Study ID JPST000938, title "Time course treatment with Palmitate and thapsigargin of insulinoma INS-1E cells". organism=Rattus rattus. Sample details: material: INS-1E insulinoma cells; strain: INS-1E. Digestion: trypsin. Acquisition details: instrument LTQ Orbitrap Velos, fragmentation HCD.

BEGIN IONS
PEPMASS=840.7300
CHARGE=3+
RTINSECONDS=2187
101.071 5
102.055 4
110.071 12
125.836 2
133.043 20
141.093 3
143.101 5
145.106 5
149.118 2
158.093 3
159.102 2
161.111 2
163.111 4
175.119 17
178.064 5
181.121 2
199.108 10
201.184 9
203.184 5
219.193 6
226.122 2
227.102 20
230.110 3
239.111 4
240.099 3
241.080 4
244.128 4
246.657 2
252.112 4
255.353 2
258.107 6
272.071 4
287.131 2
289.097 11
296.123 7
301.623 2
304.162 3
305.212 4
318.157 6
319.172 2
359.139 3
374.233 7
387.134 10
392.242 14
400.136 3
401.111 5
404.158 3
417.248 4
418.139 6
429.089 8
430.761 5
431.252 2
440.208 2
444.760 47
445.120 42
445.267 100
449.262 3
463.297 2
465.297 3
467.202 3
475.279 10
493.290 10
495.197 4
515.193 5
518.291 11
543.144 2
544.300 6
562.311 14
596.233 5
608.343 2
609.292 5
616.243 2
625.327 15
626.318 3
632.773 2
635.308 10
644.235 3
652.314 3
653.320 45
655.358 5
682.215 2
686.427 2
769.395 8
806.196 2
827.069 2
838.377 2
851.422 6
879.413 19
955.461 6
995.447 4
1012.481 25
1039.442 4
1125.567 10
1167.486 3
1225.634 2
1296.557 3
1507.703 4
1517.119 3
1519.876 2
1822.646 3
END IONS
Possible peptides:
- (itraq8)-STC(cam)PEC(cam)QEVIGGENHTLER, very strong
PTMs: an iTRAQ 8-plex tag on the N-terminus, carbamidomethylation on C3 and carbamidomethylation on C6 | Formula: C95[13C]7H166N31[15N]O38S2 | Theoretical neutral mass: 2519.1687 Da | Mass error: -0.2 ppm | Share of listed intensity explained: 41% | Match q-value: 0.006 | Protein: NFX1-type zinc finger-containing protein 1 (Znfx1, Q7TP99) | Neutral mass: 2519.168 Da | Order not shown by the fragments: P4-E5, G12-E13
Peak annotations:
b(3): 653.320
y(9): 1012.481
immonium C(cam): 133.043
b(5): 879.413
y(1): 175.119
a(3): 625.327
b(1): 392.242
immonium H: 110.071
y(4): 518.291
y(10): 1125.567
b(3)-18: 635.308
b(2)-18: 475.279
int(C(cam)PE): 387.134
b(2): 493.290
y(6): 769.395
a(5): 851.422
int(EC(cam)Q): 418.139
y(8): 955.461
y(5): 655.358
int(PEC(cam)Q): 515.193
immonium Q: 101.071
immonium E: 102.055
y(3): 417.248
y(9)-17: 995.447
cleaved tag: 305.212
b(6): 1039.442
y(2): 304.162
int(PEC(cam)QE): 644.235
int(TC(cam)P): 359.139
a(2): 465.297
b(7): 1167.486
b(8): 1296.557
y(1)-17: 158.093
y(5)-18^2+: 319.172
y(2)-17: 287.131